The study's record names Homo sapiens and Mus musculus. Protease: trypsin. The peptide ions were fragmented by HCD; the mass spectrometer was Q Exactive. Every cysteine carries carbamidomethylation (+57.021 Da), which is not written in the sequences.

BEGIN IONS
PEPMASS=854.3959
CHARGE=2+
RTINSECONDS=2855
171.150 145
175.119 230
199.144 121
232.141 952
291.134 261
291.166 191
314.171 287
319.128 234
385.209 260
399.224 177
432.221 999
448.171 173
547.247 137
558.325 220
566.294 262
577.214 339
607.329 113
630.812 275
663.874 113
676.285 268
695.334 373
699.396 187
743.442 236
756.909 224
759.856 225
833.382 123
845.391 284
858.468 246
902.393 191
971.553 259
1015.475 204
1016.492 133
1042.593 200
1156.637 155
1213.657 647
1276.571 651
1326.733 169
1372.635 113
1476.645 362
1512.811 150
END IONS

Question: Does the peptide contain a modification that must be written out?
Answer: Yes. On the peptide: an acetaldehyde adduct on the N-terminus.

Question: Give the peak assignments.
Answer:
  175.119 y1+
  232.141 y2+
  432.221 y4+
  547.247 y5+
  566.294 y10++
  630.812 y11++
  695.334 y12++
  759.856 y13++
  319.128 b2+
  448.171 b3+
  577.214 b4+
  676.285 b5+
  1276.571 b10+
  1476.645 b12+
  902.393 y8-NH3+
  1372.635 y12-NH3+
  1015.475 b8-NH3+
  291.134 a2+
  845.391 p-H2O++

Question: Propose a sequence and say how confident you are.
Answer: (+26.02)-YEEEVLSREDAEGR
Match probability: 0.85
Alternative assignments: something else 0.15

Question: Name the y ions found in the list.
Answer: y1, y2, y4, y5, y10, y11, y12 and y13.

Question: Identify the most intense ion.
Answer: The ion y4+ gives the peak at m/z 432.221; it corresponds to the last 4 residues (AEGR), charge 1+.

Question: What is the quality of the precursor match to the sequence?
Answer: The computed m/z is 854.3947; the error is therefore +1.5 ppm.